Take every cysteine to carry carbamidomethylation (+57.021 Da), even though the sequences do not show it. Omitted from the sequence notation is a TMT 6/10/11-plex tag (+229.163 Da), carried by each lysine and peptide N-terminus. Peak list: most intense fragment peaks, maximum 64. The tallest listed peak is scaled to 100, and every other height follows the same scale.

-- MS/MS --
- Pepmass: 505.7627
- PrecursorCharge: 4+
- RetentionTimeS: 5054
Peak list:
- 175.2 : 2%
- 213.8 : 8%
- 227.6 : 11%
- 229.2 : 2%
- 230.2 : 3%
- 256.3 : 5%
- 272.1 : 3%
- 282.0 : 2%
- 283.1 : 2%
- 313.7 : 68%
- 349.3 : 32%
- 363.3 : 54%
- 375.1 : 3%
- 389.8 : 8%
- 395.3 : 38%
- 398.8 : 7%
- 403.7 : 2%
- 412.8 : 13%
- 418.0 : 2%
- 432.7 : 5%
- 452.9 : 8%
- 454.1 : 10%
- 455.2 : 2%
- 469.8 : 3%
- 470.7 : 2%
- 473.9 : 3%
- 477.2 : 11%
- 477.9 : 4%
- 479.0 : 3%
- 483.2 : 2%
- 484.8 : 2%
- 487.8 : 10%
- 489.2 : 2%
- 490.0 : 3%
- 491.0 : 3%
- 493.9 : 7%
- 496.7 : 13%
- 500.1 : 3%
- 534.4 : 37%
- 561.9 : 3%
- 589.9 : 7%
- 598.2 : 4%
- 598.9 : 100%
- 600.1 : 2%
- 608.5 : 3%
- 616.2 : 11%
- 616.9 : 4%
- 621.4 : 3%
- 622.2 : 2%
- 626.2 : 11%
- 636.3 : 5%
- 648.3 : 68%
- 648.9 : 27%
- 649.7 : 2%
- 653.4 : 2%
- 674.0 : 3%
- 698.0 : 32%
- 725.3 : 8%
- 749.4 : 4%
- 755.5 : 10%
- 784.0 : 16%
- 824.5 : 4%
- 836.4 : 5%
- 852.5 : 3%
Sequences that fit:
  SHGDVVEYDCKPR	99%
Modifications: only the fixed ones; Backbone bonds with an ion: 11 of 12; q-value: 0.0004; Measured neutral mass: 2019.022 Da; Specificity: one end was not made by the enzyme; Order taken from the database: C10-K11
Peak identities: 175.2 = y1, 272.1 = y2, 395.3 = y4++, 452.9 = y5++, 534.4 = y6++, 598.9 = y7++, 648.3 = y8++, 698.0 = y9++, 755.5 = y10++, 784.0 = y11++, 852.5 = y12++, 454.1 = b2, 227.6 = b2++, 626.2 = b4, 313.7 = b4++, 725.3 = b5, 363.3 = b5++, 824.5 = b6, 412.8 = b6++, 477.2 = b7++, 483.2 = a3, 616.2 = b9++ or b12+++, 455.2 = b2 M+1

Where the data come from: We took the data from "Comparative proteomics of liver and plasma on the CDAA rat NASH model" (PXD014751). The origin of the sample is Rattus norvegicus. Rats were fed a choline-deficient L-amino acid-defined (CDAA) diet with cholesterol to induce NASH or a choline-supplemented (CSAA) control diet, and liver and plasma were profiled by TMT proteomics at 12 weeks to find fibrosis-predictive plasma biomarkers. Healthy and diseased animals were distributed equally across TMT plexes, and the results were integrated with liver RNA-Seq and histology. Conditions of this sample: strain: Han Wistar (RjHan:WI); time: 12 weeks on diet; diet: CDAA and CSAA animals mixed in one TMT plex. The protein sample was treated with trypsin for digestion. Acquisition: CID on Orbitrap Fusion Lumos. Fragment m/z values are accurate only to about 0.5.